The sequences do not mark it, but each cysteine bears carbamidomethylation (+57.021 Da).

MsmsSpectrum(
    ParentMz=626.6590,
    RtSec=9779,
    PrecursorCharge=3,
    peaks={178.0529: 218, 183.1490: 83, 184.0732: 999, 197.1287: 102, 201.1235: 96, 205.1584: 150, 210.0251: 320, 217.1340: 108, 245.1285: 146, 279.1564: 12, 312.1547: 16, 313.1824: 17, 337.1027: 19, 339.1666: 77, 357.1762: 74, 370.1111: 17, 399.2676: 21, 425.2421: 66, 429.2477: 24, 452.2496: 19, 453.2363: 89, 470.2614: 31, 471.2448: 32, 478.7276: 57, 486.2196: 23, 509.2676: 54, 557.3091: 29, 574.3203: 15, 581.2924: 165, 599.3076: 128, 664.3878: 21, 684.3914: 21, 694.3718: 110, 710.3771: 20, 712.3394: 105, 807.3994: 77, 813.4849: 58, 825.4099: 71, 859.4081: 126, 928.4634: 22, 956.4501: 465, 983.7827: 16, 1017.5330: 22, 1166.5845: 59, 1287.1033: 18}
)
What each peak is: y6 712.3394, y7 +F 859.4081, y8 +P 956.4501, y10 +PI 1166.5845, b3 +QID 357.1762, b4 +I 470.2614, b5 +E 599.3076, b3-H2O 339.1666, b4-H2O 452.2496, b4-NH3 453.2363, b5-H2O 581.2924, b6-H2O 694.3718, int PFIA 429.2477, int IDIE 471.2448, int PFIAQ 557.3091
Best candidate: QIDIEIPIPFIAQLDM with a sodium ion in place of a proton (+21.982 Da) (unlocalised) - possible
Precursor neutral mass: 1876.955 Da

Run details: Organism(s): Salmo salar. Plasma diluted to 40 µg protein, in-solution trypsin digestion, ZipTip C18 cleanup; nanoLC on 50 cm Acclaim PepMap C18 coupled to Q Exactive, DDA top-10 HCD, label-free MS1 quantification with MaxQuant. Enzyme: trypsin. For these measurements the instrument was Q Exactive.